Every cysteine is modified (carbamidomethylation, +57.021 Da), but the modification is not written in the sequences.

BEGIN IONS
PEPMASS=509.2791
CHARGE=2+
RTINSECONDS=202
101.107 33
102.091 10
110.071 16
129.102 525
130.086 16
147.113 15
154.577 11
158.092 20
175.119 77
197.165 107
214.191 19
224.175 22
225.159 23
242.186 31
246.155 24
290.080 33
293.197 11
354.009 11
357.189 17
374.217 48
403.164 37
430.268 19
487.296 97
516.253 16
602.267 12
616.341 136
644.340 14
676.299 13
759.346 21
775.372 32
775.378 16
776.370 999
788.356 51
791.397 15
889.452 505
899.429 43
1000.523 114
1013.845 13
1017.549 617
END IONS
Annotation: y1 at 175.119, y2 at 246.155, y3 at 374.217, y4 at 487.296, y5 at 616.341, y6 at 776.370, y7 at 889.452, b2 at 242.186, b5 at 644.340, y1-NH3 at 158.092, y3-NH3 at 357.189, y6-NH3 at 759.346, b2-H2O at 224.175, b2-NH3 at 225.159, a1 at 101.107, a2 at 214.191, precursor at 1017.549, int(CE) at 290.080, int(ICE) at 403.164
ID: KICELQAR
How sure: confident
Calculated mass: 1016.5437 Da
Share of listed intensity explained: 72%
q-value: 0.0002

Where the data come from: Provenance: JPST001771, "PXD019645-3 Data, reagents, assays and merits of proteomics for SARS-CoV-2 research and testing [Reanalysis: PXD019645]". Sample conditions: material: cells. The proteins were cleaved with trypsin. The spectra were recorded on Orbitrap Fusion Lumos.